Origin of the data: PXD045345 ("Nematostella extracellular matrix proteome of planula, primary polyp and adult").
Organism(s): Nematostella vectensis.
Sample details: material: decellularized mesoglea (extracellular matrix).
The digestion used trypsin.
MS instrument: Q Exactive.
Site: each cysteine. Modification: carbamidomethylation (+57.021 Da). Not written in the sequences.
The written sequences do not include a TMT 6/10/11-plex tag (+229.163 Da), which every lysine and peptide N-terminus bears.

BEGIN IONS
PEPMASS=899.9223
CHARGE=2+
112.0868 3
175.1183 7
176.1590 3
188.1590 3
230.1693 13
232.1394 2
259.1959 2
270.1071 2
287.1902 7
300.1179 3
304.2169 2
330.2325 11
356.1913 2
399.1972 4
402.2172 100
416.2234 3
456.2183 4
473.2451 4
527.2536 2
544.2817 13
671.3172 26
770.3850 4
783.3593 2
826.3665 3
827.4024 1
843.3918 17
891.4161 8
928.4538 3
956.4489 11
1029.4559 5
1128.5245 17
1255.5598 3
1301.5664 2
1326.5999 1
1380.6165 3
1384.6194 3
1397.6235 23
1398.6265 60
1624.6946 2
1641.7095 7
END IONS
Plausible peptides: {"GDPGDVGEP[+15.9949]GEAGPSGR": "likely"}
Assigned peaks: immonium R-NH3 112.09 | y1 175.12 | whole tag 230.17 | y2 232.14 | a1 259.20 | internal DPG 270.11 | b1 287.19 | internal GEP[+15.9949] 300.12 | y4-NH3 399.20 | b2 402.22 | y4 416.22 | y5-NH3 456.22 | y5 473.25 | y6-NH3 527.25 | y6 544.28 | b5 671.32 | b6 770.39 | y9-NH3 826.37 | b7 827.40 | y9 843.39 | a8 928.45 | b8 956.45 | y11 1029.46 | y12 1128.52 | b11 1255.56 | b12 1326.60 | y15 1397.62